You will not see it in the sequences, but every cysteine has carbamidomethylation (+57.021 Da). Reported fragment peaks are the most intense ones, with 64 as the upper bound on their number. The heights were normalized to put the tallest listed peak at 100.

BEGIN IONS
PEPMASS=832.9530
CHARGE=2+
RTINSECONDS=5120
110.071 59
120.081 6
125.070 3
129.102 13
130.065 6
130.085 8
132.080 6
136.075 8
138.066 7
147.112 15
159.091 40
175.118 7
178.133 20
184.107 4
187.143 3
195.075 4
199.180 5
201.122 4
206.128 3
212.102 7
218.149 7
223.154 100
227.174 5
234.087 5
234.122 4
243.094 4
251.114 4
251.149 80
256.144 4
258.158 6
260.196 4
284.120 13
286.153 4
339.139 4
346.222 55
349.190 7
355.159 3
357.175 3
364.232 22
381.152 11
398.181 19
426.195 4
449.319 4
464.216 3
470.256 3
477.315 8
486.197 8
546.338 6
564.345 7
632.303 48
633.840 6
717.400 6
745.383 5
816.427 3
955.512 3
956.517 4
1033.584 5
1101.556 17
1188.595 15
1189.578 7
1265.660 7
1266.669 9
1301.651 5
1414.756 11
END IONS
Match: HILISPSTALPADMAK
Match confidence: 99%
PTMs: none | Chemical formula: C74H125N19O22S | Share of listed intensity explained: 69% | Bonds covered: 11 of 15
Fragment assignments: y1 = 147.11, y2 = 218.15, y3 = 349.19, y4 = 464.22, y6 = 632.30, y7 = 745.38, y8 = 816.43, y11 = 1101.56, y12 = 1188.60, y14 = 1414.76, b2 = 251.15, b3 = 364.23, b4 = 477.32, b5 = 564.35, b10 = 1033.58, y1-H2O = 129.10, y1-NH3 = 130.09, y2-NH3 = 201.12, b3-H2O = 346.22, b5-H2O = 546.34, a2 = 223.15, a4 = 449.32, internal IL-CO = 199.18, internal IL = 227.17, internal PAD = 284.12, internal PSTA = 357.18, internal PSTAL = 470.26, internal PADMA = 486.20, imm. H = 110.07

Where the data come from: The enzyme used for digestion was trypsin. Fragment spectra were generated by HCD and measured on Q Exactive.